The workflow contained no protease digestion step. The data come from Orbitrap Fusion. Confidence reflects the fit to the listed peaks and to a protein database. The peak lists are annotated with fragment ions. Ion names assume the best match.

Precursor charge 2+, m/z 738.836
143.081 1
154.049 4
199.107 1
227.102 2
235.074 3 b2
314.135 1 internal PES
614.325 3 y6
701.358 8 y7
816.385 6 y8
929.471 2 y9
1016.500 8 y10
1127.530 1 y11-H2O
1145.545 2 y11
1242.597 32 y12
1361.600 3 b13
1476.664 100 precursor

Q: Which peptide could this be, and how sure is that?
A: SM(ox)PESLDSPTSGRP 0.99

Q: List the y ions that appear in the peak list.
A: y6, y7, y8, y9, y10, y11 and y12.

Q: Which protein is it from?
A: PDZ and LIM domain protein 5 (PDLIM5, Q96HC4), residues 325 to 338.

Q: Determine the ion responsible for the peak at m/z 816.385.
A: The peak at m/z 816.385 comes from y8, that is, the last 8 residues (DSPTSGRP), charge 1+.

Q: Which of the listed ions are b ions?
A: b2 and b13.